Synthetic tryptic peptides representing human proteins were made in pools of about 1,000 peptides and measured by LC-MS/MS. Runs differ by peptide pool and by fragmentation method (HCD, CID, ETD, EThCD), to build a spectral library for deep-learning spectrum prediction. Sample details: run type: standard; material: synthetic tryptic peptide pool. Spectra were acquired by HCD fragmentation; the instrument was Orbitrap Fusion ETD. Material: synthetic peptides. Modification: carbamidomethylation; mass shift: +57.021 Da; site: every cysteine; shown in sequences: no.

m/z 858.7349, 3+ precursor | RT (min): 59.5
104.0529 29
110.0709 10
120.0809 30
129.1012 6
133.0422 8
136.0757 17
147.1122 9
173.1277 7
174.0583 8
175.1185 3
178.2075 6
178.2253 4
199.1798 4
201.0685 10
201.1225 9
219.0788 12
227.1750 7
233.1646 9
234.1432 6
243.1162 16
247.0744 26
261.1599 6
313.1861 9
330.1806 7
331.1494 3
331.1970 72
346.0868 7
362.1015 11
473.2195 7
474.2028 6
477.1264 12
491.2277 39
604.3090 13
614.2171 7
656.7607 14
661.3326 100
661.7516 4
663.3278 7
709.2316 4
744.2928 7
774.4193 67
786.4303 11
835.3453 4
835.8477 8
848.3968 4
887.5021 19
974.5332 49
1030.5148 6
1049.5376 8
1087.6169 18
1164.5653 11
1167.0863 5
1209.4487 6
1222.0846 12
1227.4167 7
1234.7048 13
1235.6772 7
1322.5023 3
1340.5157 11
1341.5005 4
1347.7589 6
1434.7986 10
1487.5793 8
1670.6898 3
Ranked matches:
#1 MDDDYEAYHSLFLSLLGLCPSK | confident
Modifications: only the fixed ones
Chemical formula: C115H172N26O37S2
Error: +0.4 ppm
Cleavages seen: 18 of 21
Residues whose order the peaks leave open: Y5-Y8
Annotation: 104.0529 -> imm M | 110.0709 -> imm H | 120.0809 -> imm F | 129.1012 -> y1-H2O+ | 133.0422 -> imm C(cam) | 136.0757 -> imm Y | 147.1122 -> y1+ | 173.1277 -> int SL-CO | 199.1798 -> int LL-CO | 201.1225 -> int SL | 219.0788 -> a2+ | 227.1750 -> int LL | 233.1646 -> int LF-CO | 234.1432 -> y2+ | 247.0744 -> b2+ | 261.1599 -> int LF | 313.1861 -> y3-H2O+ | 331.1970 -> y3+ | 346.0868 -> int DDD | 362.1015 -> b3+ | 473.2195 -> y4-H2O+ | 474.2028 -> y4-NH3+ | 477.1264 -> b4+ | 491.2277 -> y4+ | 604.3090 -> y5+ | 614.2171 -> b10++ | 661.3326 -> y6+ | 661.7516 -> b11-H2O++ | 744.2928 -> b12++ | 774.4193 -> y7+ | 786.4303 -> y14++ | 835.3453 -> b14-H2O++ | 887.5021 -> y8+ | 974.5332 -> y9+ | 1049.5376 -> y18++ | 1087.6169 -> y10+ | 1164.5653 -> y20++ | 1222.0846 -> y21++ | 1227.4167 -> b10+ | 1322.5023 -> b11-H2O+ | 1340.5157 -> b11+ | 1341.5005 -> b11+ isotope | 1347.7589 -> y12+ | 1434.7986 -> y13+ | 1487.5793 -> b12+